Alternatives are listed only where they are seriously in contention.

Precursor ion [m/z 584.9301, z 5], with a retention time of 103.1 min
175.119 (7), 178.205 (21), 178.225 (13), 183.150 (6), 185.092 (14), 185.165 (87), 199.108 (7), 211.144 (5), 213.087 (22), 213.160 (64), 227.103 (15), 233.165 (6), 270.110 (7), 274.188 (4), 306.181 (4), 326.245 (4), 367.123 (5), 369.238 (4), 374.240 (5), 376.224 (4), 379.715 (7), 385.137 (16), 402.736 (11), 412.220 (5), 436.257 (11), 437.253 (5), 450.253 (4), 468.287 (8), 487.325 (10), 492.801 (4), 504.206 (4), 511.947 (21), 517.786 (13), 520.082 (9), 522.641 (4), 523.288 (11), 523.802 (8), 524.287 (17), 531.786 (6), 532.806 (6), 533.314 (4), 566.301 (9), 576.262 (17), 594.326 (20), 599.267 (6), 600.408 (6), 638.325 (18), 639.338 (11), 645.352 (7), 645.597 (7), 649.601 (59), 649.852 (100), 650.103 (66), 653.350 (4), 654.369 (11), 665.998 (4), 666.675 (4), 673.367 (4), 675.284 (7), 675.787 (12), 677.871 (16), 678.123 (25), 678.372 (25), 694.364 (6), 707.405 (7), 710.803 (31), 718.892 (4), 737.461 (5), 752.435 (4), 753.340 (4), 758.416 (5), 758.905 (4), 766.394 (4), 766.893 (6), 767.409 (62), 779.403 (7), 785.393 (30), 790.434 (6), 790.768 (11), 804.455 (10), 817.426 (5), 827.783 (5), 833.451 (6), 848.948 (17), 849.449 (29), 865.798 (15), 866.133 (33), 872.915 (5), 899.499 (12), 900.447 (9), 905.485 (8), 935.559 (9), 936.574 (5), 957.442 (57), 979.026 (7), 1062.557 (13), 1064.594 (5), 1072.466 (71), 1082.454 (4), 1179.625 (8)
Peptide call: LVIPEGKQVFLYPEKDEPTHILNIK [99%]
PTMs: none
Elemental formula: C137H218N32O38
Mass error: +1.1 ppm
Share of listed intensity explained: 34%
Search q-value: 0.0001
Order taken from the database: L1-V2, G6-K7, Q8-V9, P18-H20, N23-K25
Peak labels: y3 374.24; y4 487.33; y5 600.41; y8 935.56; y8 2+ 468.29; y9 2+ 532.81; y10 1179.63; y11 2+ 654.37; y12 2+ 718.89; y13 2+ 767.41; y13 3+ 511.95; y14 2+ 848.95; y14 3+ 566.30; y15 2+ 905.49; y16 2+ 979.03; y20 3+ 790.43; y21 3+ 833.45; y22 3+ 865.80; b2 213.16; b3 326.25; b7 737.46; y9-H2O 2+ 523.80; y13-H2O 2+ 758.42; y13-NH3 2+ 758.91; a2 185.17; internal-PEGK 412.22; internal-VFLY 523.29; internal-PEKDE 599.27; y20 3+ 13C 790.77; y14 2+ 13C 849.45; y22 3+ 13C 866.13

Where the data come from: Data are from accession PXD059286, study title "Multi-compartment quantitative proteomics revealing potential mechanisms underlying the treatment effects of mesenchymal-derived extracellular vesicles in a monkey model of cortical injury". Material from Macaca mulatta was analysed. Experimental condition: material: depleted plasma; health: cortical injury of primary motor cortex; time: 14 days after injury (before second infusion). Proteins were subjected to digestion with trypsin. Which instrument and fragmentation? Orbitrap Fusion Lumos and HCD.